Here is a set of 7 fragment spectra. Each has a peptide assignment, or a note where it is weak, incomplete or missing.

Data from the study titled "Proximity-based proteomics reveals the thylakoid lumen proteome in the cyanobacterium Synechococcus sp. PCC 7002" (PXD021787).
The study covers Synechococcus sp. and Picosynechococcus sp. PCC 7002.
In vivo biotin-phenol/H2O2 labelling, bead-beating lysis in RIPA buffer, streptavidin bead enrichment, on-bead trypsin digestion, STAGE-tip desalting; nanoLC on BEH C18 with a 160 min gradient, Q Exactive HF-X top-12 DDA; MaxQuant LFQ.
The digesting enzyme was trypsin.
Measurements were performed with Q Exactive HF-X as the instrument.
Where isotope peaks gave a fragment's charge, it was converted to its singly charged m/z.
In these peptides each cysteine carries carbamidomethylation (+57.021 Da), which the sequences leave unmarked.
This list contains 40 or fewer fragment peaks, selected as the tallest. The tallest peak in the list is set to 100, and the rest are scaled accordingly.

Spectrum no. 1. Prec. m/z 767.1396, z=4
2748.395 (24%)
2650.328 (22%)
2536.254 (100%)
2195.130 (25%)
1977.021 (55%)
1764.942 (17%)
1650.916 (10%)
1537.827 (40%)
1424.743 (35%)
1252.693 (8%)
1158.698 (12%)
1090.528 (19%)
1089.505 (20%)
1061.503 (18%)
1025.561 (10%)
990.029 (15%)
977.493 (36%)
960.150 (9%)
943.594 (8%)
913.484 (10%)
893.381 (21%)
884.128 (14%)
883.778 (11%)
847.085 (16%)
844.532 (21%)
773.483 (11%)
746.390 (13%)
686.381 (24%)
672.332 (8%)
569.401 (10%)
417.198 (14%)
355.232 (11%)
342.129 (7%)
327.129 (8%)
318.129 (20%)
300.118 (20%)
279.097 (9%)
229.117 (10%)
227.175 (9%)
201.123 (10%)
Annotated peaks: 686.38 is y6 | 1025.56 is y9 | 1252.69 is y11 | 1424.74 is y13 | 1537.83 is y14 | 1650.92 is y15 | 1764.94 is y16 | 1977.02 is y18 | 2536.25 is y23 | 883.78 is y24+++ | 2748.40 is y25 | 318.13 is b3 | 417.20 is b4 | 893.38 is b8 | 1089.51 is b10 | 300.12 is b3-H2O | 1061.50 is a10 | 201.12 is EV-CO internal | 227.18 is LI internal | 229.12 is EV internal | 327.13 is PDN internal
Best candidate: TSEVLPEDPVPDNLIGDRAPELPSEVVR plus a sodium ion in place of a proton (+21.982 Da), site not determined, probability 40%

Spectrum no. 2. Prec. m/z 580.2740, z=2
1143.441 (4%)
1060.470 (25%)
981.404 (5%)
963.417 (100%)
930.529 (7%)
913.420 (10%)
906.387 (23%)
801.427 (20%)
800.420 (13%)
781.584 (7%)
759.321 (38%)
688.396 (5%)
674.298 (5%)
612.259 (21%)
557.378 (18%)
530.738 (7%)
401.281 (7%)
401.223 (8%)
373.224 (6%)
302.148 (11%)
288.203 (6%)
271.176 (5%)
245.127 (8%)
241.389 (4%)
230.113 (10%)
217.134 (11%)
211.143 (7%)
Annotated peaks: 612.26 is y6 | 759.32 is y7 | 906.39 is y8 | 963.42 is y9 | 1060.47 is y10 | 401.22 is b4 | 373.22 is a4 | 230.11 is TQ internal | 302.15 is PGF internal
Best candidate: VPGFFATQAAE, carrying a sodium ion in place of a proton (+21.982 Da) at an undetermined site, probability 90%

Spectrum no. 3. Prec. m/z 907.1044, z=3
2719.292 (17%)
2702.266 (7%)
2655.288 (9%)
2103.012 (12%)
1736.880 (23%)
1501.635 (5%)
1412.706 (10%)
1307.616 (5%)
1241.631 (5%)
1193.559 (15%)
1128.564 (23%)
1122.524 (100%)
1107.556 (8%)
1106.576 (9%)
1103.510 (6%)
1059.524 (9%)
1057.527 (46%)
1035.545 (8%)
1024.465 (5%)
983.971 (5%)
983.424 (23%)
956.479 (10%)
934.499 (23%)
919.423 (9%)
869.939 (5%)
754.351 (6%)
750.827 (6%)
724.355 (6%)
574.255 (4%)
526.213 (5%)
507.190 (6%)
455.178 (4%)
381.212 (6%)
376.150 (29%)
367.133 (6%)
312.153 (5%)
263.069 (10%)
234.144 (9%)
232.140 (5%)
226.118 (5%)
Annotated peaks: -
Best candidate: no peptide assigned

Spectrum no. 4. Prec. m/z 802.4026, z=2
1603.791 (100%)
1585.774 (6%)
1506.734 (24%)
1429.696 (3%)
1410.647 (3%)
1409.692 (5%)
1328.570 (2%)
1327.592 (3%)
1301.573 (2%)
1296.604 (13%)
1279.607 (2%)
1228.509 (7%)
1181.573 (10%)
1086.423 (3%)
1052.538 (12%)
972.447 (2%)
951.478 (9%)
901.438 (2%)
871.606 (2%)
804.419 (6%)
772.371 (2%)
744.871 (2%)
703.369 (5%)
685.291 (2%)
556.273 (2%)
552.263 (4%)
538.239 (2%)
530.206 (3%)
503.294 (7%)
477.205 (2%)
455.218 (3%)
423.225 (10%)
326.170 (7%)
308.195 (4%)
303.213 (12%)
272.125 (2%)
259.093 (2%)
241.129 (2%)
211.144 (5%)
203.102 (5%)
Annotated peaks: 303.21 is y2 | 503.29 is y4 | 703.37 is y6 | 804.42 is y7 | 951.48 is y8 | 1052.54 is y9 | 1181.57 is y10 | 1296.60 is y11 | 1409.69 is y12 | 1506.73 is y13 | 308.20 is b3 | 423.23 is b4 | 552.26 is b5 | 901.44 is b8 | 1301.57 is b12 | 1429.70 is b13 | 744.87 is y13-H2O++ | 1603.79 is precursor | 211.14 is PI internal | 272.13 is AEA internal | 326.17 is PID internal
Best candidate: PPIDETFTAEAEKR, probability 99%

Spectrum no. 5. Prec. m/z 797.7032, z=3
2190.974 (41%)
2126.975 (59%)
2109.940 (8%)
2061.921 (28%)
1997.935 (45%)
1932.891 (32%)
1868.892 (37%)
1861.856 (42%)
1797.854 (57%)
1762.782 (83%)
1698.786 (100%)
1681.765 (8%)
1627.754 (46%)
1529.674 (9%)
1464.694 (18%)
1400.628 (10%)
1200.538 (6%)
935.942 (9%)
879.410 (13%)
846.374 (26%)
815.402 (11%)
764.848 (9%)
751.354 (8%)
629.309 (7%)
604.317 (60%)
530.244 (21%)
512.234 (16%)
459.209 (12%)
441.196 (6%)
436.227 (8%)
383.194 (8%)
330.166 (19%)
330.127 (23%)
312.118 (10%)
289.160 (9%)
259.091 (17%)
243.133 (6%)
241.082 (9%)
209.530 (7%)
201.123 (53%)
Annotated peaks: -
Best candidate: no peptide assigned

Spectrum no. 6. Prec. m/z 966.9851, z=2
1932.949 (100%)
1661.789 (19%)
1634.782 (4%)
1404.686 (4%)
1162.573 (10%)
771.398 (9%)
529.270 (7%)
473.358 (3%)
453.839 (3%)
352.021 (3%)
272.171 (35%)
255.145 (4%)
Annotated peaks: 272.17 is y2 | 529.27 is y5 | 771.40 is y7 | 1162.57 is b11 | 1404.69 is b13 | 1661.79 is b16 | 255.15 is y2-NH3 | 1932.95 is precursor
Best candidate: SNPNVTLSLVDLEGAEPR, carrying a sodium ion in place of a proton (+21.982 Da) at an undetermined site, probability 40%

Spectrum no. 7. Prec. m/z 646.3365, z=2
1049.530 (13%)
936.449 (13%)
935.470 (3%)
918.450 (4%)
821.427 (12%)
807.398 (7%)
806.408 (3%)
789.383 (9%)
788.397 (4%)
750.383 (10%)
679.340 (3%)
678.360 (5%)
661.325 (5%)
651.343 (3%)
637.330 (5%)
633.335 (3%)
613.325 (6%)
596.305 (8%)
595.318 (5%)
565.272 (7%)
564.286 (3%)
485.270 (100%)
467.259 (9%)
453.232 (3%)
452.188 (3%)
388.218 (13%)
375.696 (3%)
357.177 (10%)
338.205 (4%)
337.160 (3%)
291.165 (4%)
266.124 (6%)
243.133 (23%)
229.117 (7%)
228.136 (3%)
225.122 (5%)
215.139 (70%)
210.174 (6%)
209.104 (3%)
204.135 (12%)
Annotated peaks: 204.14 is y2 | 291.17 is y3 | 388.22 is y4 | 485.27 is y5 | 613.33 is y6 | 750.38 is y7 | 375.70 is y7++ | 821.43 is y8 | 936.45 is y9 | 1049.53 is y10 | 243.13 is b2 | 679.34 is b6 | 807.40 is b7 | 467.26 is y5-H2O | 595.32 is y6-H2O | 596.31 is y6-NH3 | 918.45 is y9-H2O | 225.12 is b2-H2O | 338.21 is b3-H2O | 453.23 is b4-H2O | 661.33 is b6-H2O | 789.38 is b7-H2O | 215.14 is a2 | 651.34 is a6 | 637.33 is precursor-H2O++ | 209.10 is AH internal | 229.12 is LN[Deamidated] internal | 266.12 is HQ internal | 337.16 is AHQ internal | 452.19 is N[Deamidated]AHQ internal
Best candidate: EILN[Deamidated]AHQPPSGK, probability 99%